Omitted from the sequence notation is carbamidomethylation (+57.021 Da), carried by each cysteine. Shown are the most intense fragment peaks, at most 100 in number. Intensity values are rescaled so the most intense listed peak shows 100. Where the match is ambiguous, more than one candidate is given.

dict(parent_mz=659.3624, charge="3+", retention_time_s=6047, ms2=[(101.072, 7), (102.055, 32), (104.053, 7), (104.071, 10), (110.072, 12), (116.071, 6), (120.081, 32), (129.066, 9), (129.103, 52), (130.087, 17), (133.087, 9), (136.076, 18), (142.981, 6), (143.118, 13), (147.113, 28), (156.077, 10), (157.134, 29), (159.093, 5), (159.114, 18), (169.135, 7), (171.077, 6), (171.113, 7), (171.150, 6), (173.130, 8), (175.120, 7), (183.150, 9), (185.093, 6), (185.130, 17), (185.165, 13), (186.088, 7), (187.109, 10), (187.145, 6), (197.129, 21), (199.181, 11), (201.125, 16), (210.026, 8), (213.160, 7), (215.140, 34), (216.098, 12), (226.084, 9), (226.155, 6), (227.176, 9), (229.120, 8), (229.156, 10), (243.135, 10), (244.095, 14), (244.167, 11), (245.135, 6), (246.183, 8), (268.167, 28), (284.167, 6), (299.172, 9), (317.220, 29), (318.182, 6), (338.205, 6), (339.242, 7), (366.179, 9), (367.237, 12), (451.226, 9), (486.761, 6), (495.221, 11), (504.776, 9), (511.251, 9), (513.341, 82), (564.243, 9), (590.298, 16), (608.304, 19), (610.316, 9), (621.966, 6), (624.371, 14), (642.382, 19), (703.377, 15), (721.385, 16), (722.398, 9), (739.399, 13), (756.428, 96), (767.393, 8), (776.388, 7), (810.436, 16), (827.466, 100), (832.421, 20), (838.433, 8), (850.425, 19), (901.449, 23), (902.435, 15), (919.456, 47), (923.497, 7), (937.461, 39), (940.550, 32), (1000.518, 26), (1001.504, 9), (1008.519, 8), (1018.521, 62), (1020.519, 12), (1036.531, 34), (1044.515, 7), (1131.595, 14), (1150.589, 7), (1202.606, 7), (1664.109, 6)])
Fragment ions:
mz,ion
147.113,y1
246.183,y2
317.220,y3
159.114,y3^2+
513.341,y5
642.382,y6
756.428,y7
827.466,y8
940.550,y9
243.135,b2
608.304,b5
721.385,b6
850.425,b7
937.461,b8
1036.531,b9
129.103,y1-H2O
130.087,y1-NH3
229.156,y2-NH3
624.371,y6-H2O
739.399,y7-NH3
810.436,y8-NH3
338.205,b3-H2O
590.298,b5-H2O
703.377,b6-H2O
832.421,b7-H2O
919.456,b8-H2O
1018.521,b9-H2O
1131.595,b10-H2O
102.055,a1
215.140,a2
143.118,VA-CO internal
157.134,LA-CO internal
169.135,PV-CO internal
171.113,VA internal
185.130,LA internal
185.165,VL-CO internal
186.088,AN internal
187.109,SV internal
197.129,PV internal
199.181,LL-CO internal
201.125,LD-CO internal
213.160,VL internal
216.098,NE-CO internal
226.084,NE-H2O internal
227.176,LL internal
229.120,LD internal
244.095,NE internal
268.167,PVA internal
299.172,LAN internal
366.179,LDH internal
367.237,PVAV internal
495.221,DHLE internal
110.072,imm(H)
Best candidate: ELLDHLESVLANEPVAVK (confidence 99%)
Elemental formula: C88H146N22O29
Precursor mass error: +1.4 ppm
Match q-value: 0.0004
Neutral mass: 1975.065 Da

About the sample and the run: Origin (species): Marchantia polymorpha. Proteins were subjected to digestion with trypsin. Acquired on Q Exactive with HCD.